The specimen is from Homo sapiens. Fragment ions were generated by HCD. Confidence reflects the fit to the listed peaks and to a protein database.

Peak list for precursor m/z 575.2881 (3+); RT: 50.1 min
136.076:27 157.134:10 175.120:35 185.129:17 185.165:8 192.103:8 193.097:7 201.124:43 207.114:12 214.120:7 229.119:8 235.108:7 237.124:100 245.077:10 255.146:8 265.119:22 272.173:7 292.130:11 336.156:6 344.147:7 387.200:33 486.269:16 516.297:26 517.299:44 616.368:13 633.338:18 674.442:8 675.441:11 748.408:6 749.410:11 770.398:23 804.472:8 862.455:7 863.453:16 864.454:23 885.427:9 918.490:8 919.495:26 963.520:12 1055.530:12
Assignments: {"immonium Y": 136.076, "y1": 175.120, "internal LN[Deamidated]-CO": 201.124, "internal YA-CO": 207.114, "internal LN[Deamidated]": 229.119, "internal YA": 235.108, "a2": 237.124, "b2": 265.119, "internal AYG": 292.130, "b3": 336.156, "y3": 387.200, "y4": 486.269, "y5": 633.338, "y6": 770.398, "y7": 885.427, "y9": 1055.530}
Possible peptides:
#1 TYAYGLGLN[Deamidated]HFVPDR | 0.99
Calculated mass: 1722.8366 Da
Intensity explained: 55%
Cleavages seen: 9 of 14
Species: Homo sapiens